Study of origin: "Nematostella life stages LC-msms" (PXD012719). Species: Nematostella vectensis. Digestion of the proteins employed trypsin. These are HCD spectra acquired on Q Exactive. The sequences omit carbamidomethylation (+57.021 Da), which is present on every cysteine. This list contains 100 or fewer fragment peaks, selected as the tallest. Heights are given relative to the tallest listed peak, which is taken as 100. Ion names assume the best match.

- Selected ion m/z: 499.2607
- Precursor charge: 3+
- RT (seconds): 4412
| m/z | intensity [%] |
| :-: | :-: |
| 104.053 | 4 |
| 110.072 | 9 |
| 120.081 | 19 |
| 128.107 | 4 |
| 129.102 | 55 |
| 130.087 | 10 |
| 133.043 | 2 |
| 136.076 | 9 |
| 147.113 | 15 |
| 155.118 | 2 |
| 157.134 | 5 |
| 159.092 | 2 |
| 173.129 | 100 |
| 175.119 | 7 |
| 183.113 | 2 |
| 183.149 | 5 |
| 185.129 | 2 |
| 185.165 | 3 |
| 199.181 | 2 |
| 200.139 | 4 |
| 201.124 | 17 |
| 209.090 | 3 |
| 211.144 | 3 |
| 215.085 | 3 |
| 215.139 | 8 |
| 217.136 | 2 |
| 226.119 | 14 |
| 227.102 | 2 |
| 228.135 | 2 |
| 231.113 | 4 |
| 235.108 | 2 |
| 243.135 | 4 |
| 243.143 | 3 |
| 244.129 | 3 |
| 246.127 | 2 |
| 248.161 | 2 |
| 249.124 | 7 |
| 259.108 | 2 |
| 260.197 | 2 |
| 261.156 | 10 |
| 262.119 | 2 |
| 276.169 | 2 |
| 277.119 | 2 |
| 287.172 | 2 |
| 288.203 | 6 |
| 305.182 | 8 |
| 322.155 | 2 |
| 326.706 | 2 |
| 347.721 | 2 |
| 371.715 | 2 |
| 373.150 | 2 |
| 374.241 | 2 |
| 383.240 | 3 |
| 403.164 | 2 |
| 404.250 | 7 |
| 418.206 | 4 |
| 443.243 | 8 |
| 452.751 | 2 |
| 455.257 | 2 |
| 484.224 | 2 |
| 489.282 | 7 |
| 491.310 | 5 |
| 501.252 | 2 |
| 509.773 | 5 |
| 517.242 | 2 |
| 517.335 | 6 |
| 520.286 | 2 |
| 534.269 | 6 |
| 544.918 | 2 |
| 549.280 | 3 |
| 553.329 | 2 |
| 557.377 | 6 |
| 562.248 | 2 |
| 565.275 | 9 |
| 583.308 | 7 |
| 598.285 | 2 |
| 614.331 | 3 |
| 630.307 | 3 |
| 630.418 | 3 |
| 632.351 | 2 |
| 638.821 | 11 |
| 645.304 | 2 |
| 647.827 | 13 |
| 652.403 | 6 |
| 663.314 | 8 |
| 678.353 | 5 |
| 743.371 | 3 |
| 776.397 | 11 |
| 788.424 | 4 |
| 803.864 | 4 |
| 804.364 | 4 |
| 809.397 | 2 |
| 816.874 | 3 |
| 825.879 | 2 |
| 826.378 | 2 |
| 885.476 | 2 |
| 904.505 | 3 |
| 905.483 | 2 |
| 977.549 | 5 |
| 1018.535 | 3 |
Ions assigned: 175.119 [y1 +R] | 418.206 [y3 +QD] | 565.275 [y4 +F] | 678.353 [y5 +L] | 809.397 [y6 +M] | 129.102 [b2(2+) +KK] | 104.053 [imm. M] | 120.081 [imm. F]
Candidate peptides:
1. KKGFPEMLFQDR (almost certain, 98%)
Modifications: none
Elemental formula: C68H106N18O18S
Calculated mass: 1494.7653 Da
Cleavages seen: 6 of 11
Measured neutral mass: 1494.760 Da
Residues the ladder does not order: G3-E6, Q10-D11